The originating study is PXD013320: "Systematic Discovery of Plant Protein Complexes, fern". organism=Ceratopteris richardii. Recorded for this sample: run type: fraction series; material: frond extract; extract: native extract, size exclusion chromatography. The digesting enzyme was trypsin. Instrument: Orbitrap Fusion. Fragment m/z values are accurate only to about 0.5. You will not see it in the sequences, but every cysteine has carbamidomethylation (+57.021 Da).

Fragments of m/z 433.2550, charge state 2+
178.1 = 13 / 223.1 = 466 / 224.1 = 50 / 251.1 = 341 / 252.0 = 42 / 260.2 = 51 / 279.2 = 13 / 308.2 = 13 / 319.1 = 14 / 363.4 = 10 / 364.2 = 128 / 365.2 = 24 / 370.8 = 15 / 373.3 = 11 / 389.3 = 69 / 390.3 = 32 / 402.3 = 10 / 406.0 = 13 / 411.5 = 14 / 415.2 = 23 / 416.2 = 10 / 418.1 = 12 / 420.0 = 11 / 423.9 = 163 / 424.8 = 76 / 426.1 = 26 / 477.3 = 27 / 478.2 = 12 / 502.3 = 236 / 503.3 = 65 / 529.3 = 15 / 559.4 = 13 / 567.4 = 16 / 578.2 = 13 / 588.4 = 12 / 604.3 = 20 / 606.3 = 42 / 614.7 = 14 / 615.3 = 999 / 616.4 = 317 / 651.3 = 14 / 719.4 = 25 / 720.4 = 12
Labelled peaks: [(615.3, "y(5)"), (223.1, "a(2)"), (251.1, "b(2)"), (616.4, "y(5) 13C"), (502.3, "y(4)"), (423.9, "prec-H2O(2+)"), (364.2, "b(3)"), (389.3, "y(3)"), (503.3, "y(4) 13C"), (260.2, "y(2)"), (606.3, "b(5)"), (477.3, "b(4)"), (719.4, "b(6)"), (365.2, "b(3) 13C"), (720.4, "b(6) 13C")]
Best match: SYLIEIK, probability 0.98
Mods: none | Formula: C41H68N8O12 | Theoretical neutral mass: 864.4957 Da | Error: -0.3 ppm | Explained intensity: 85% | Cleavages seen: 5 of 6 | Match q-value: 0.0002 | Residues whose order the peaks leave open: S1-Y2